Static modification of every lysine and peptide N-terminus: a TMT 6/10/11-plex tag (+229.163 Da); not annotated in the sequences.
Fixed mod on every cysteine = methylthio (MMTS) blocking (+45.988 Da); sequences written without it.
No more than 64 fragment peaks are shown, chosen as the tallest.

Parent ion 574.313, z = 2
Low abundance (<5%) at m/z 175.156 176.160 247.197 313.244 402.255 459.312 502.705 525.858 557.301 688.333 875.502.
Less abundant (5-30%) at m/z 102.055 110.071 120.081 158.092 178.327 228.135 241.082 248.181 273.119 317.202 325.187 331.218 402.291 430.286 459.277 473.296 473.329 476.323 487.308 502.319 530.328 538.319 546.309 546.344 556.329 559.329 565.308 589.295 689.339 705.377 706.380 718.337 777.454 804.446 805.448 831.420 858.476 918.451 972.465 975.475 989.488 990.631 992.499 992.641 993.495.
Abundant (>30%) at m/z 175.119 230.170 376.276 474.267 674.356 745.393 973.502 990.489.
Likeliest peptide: SLEDALN[+0.9840]R
Confidence: 99%
Molecular formula: C45[13C]4H83N12[15N]O18
Calculated monoisotopic mass: 1146.6084 Da
Explained intensity: 53%
Source protein: MICOS complex subunit Mic60 (Immt, Q8CAQ8)
Location: 222-229
Protein's organism: Mus musculus
Observed mass: 1146.611 Da
Order taken from the database: none
Labelled peaks: y1 at 175.119; y4 at 474.267; y5 at 589.295; y6 at 718.337; y7 at 831.420; b1 at 317.202; b2 at 430.286; b3 at 559.329; b4 at 674.356; b5 at 745.393; b6 at 858.476; b7 at 973.502; y1-NH3 at 158.092; y2-NH3 at 273.119; a2 at 402.291; parent-H2O++ at 565.308; imm. E at 102.055; intact tag at 230.170

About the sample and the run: organism=Mus musculus. Conditions of this sample: strain: C57BL/6J; material: quadriceps muscle; extract: TiO2 phosphopeptide enrichment (acetyl-lysine flow-through); sex: male; mixed groups: young, aged, aged + Corylin, pooled reference. Proteins were proteolysed with trypsin. The spectra were recorded on Orbitrap Fusion Lumos.